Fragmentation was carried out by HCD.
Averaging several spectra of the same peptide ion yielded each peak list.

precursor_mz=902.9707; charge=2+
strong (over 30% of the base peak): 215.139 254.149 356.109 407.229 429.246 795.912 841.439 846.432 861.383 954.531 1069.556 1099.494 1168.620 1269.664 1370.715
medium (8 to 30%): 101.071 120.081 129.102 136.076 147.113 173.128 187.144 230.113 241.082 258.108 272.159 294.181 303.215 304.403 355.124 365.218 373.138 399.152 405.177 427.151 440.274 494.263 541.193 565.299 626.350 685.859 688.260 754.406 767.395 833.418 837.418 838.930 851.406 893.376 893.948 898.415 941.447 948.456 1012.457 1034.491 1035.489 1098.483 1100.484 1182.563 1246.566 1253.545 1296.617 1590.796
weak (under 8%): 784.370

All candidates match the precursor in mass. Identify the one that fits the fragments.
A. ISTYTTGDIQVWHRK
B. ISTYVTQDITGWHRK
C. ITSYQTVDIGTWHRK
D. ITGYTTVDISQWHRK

ITGYTTVDISQWHRK, candidate D.

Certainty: 0.99
Peak labels: 1069.556 [y8], 1370.715 [y11], 1269.664 [y10], 954.531 [y7], 846.432 [y14²⁺], 841.439 [y6], 1168.620 [y9], 254.149 [b3-H2O], 795.912 [y13²⁺], 215.139 [b2], 147.113 [y1], 893.948 [precursor-H2O²⁺], 1590.796 [y13], 303.215 [y2], 685.859 [y11²⁺], 187.144 [a2], 837.418 [y14-H2O²⁺], 440.274 [y3], 626.350 [y4], 851.406 [b8], 136.076 [imm. Y], 767.395 [y12²⁺], 129.102 [y1-H2O], 833.418 [b8-H2O], 101.071 [imm. Q], 754.406 [y5], 272.159 [b3]